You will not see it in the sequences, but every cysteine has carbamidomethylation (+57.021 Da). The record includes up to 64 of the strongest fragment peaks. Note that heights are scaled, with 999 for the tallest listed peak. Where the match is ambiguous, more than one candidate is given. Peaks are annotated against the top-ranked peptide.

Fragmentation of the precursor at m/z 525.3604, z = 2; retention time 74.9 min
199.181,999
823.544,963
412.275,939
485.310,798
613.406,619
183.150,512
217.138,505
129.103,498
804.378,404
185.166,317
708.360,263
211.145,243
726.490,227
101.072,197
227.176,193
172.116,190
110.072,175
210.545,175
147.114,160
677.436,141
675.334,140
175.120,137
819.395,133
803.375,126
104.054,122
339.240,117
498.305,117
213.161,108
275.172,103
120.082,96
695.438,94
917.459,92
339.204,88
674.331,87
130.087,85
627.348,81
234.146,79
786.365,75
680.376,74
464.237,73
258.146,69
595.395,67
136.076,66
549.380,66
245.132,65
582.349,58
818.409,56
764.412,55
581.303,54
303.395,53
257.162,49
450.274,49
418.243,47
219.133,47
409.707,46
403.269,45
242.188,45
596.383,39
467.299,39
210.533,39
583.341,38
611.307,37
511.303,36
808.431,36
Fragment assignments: 147.11: y1 +K; 275.17: y2 +Q; 485.31: y4 +PI; 613.41: y5 +K; 726.49: y6 +I; 823.54: y7 +P; 412.28: y7++; 227.18: b2 +LI; 129.10: y1-H2O; 130.09: y1-NH3; 257.16: y2-H2O; 258.15: y2-NH3; 467.30: y4-H2O; 596.38: y5-NH3; 199.18: a2; 183.15: int. IP-CO; 211.15: int. IP; 242.19: int. IK; 339.20: int. PIQ; 339.24: int. PIK; 549.38: int. PIKPI; 677.44: int. PIKPIQ; 101.07: immonium Q
Best hit: LIPIKPIQK
Assignment confidence: 0.99
PTMs: none | Chemical formula: C51H92N12O11 | Calculated monoisotopic mass: 1048.7009 Da | Precursor mass error: +5.1 ppm | Explained intensity: 61% | Backbone bonds with an ion: 6 of 8 | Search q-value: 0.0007 | From protein: BcDNA.GH08312 (Sap-r, Q9Y125) | Location: 105-113 | Organism: Drosophila melanogaster | Observed mass: 1048.706 Da | Residues whose order the peaks leave open: P6-I7

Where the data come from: Source species: Drosophila melanogaster. Digestion: trypsin. The technique used to fragment the peptides was HCD.